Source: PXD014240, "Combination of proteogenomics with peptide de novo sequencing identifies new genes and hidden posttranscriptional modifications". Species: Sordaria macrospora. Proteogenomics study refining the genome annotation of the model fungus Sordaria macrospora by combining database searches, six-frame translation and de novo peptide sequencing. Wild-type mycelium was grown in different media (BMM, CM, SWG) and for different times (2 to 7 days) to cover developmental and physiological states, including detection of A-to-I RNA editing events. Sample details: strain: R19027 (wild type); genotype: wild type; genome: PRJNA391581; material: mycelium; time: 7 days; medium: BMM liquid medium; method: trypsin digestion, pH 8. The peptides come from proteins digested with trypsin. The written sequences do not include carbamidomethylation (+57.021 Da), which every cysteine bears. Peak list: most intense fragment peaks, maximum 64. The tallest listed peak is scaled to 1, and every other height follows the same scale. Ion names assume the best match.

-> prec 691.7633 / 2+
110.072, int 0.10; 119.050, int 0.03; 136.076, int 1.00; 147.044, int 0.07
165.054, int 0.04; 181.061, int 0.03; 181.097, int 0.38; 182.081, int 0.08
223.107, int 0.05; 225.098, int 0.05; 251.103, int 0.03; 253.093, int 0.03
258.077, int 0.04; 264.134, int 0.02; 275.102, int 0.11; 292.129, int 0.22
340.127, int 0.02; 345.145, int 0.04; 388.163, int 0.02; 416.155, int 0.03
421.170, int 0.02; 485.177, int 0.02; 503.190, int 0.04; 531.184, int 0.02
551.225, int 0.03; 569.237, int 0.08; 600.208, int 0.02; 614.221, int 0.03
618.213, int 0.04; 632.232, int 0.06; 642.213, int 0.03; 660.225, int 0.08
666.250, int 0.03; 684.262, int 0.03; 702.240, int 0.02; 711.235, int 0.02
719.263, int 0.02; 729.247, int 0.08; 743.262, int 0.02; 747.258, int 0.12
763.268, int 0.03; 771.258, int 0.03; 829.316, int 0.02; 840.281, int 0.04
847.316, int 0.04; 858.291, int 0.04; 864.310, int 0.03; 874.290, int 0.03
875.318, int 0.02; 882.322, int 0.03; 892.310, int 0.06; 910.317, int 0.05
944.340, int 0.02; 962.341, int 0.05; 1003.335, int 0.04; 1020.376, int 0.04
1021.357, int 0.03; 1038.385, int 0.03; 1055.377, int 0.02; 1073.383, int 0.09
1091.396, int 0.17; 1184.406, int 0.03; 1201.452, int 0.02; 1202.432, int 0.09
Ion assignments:
| m/z | ion |
|---|---|
| 182.08 | y1 |
| 345.15 | y2 |
| 569.24 | y4 |
| 684.26 | y5 |
| 847.32 | y6 |
| 962.34 | y7 |
| 1091.40 | y8 |
| 292.13 | b2 |
| 421.17 | b3 |
| 1038.39 | b8 |
| 1201.45 | b9 |
| 551.23 | y4-18 |
| 666.25 | y5-18 |
| 829.32 | y6-18 |
| 944.34 | y7-18 |
| 1073.38 | y8-18 |
| 1202.43 | y9-17 |
| 275.10 | b2-17 |
| 1020.38 | b8-18 |
| 1021.36 | b8-17 |
| 1184.41 | b9-17 |
| 264.13 | a2 |
| 223.11 | SY-28 internal |
| 225.10 | HS internal |
| 251.10 | SY internal |
| 253.09 | DH internal |
| 340.13 | DHS internal |
| 388.16 | HSY internal |
| 416.16 | YDH internal |
| 503.19 | YDHS internal |
| 531.18 | DYDH internal |
| 110.07 | immonium H |
| 136.08 | immonium Y |
ID: YQEDYDHSYY (confidence 99%)
Chemical formula: C63H75N13O23 | Mass error: +1.6 ppm | Share of listed intensity explained: 63% | Bonds covered: 7 of 9 | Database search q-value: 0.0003 | Species: Sordaria macrospora | Observed mass: 1381.512 Da | Order taken from the database: Y1-Q2, H7-S8